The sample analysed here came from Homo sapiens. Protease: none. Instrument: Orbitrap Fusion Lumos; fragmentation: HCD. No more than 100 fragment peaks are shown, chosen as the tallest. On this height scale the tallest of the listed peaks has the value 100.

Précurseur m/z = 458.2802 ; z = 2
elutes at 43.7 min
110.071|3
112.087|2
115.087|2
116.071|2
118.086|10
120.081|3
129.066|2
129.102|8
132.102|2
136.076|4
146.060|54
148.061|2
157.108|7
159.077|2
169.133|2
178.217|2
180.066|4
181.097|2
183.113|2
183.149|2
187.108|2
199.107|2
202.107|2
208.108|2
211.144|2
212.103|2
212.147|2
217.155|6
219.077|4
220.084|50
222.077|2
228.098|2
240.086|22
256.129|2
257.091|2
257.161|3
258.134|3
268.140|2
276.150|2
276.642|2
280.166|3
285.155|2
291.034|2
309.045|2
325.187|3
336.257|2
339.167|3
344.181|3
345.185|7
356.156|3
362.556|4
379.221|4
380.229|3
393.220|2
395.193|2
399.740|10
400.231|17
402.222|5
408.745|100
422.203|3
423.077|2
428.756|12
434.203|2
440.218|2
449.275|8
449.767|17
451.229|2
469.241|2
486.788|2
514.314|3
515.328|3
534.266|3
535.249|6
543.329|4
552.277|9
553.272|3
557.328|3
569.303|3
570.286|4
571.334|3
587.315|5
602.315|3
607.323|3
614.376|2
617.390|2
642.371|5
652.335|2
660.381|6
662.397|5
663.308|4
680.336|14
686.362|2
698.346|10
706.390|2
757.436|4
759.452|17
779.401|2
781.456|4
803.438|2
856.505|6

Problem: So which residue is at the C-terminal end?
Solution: Valine, i.e. V.

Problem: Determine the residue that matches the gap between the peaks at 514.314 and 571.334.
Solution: The gap equals 57.020 and corresponds to glycine (G), which has a residue mass of 57.021.

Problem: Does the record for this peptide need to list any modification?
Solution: Negative.

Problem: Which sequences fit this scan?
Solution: RPFLGARV (fairly high)

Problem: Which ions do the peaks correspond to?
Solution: 112.087 (R-NH3 immonium), 118.086 (y1+), 120.081 (F immonium), 257.161 (y2-NH3+), 380.229 (y7++), 399.740 (b7++), 449.275 (precursor-H2O++), 449.767 (precursor-NH3++), 514.314 (b4+), 515.328 (y5+), 571.334 (b5+), 614.376 (a6+), 642.371 (b6+), 662.397 (y6+), 759.452 (y7+)